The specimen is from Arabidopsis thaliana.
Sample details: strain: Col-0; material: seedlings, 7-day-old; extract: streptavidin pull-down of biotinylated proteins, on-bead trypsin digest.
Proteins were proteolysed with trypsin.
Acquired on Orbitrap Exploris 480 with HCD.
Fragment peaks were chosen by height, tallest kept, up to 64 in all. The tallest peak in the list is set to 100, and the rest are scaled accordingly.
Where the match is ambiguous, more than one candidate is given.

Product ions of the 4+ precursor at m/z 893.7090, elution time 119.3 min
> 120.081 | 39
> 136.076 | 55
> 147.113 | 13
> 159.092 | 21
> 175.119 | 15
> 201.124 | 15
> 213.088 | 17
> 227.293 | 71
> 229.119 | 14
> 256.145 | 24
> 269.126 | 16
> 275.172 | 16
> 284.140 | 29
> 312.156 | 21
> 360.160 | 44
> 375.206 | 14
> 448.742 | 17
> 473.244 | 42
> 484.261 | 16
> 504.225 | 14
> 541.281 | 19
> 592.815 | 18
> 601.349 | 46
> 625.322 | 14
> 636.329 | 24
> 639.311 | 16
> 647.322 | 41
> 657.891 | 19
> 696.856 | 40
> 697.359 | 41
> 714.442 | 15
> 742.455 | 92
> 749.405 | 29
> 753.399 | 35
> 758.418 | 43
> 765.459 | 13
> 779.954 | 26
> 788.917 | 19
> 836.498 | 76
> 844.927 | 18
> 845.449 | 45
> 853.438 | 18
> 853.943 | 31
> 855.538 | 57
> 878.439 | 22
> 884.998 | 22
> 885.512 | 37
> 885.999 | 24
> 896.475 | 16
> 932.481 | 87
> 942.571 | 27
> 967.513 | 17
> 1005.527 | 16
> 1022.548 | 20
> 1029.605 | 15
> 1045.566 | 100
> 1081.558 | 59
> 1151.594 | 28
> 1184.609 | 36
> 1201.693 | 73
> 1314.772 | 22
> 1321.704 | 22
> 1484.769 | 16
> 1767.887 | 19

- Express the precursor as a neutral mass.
  3570.807 Da, obtained as 4 × (m/z − 1.00728).

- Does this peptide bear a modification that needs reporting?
  No reportable modification.

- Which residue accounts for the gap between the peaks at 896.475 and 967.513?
  It works out to 71.038, which fits alanine (A) (residue mass 71.037).

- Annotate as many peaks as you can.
  imm(F) = 120.081 | imm(Y) = 136.076 | y1 = 147.113 | imm(W) = 159.092 | y2 = 275.172 | internal PDV = 312.156 | b7 2+ = 375.206 | b8 2+ = 448.742 | b9 2+ = 484.261 | internal PWYG = 504.225 | b10 2+ = 541.281 | internal PDVIAE = 625.322 | b12 2+ = 647.322 | b13 2+ = 696.856 | b13 2+ iso1 = 697.359 | b7 = 749.405 | b14 2+ = 753.399 | y6 = 765.459 | b15 2+ = 788.917 | b16-NH3 2+ = 844.927 | b16 2+ = 853.438 | b16 2+ iso1 = 853.943 | b8 = 896.475 | b9 = 967.513 | y8-NH3 = 1005.527 | y8 = 1022.548 | b10 = 1081.558 | y9 = 1151.594 | y11 = 1321.704 | y12 = 1484.769 | y14 = 1767.887

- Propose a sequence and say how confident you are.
  RHAAAEIFANPDVIAEVPWYGIEQEYTLLQK
Match confidence: 0.99
Other candidates: none

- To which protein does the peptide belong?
  Glutamine synthetase cytosolic isozyme 1-2 (GLN1-2, Q8LCE1), residues 107 to 137; it is shared, with other genes numbering 3.

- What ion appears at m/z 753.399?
  Ion: b14 2+. m/z: 753.399. Corresponds to the first 14 residues (RHAAAEIFANPDVI), charge 2+.

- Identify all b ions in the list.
  b7, b8, b9, b10, b12, b13, b14, b15 and b16.

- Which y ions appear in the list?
  y1, y2, y6, y8, y9, y11, y12 and y14.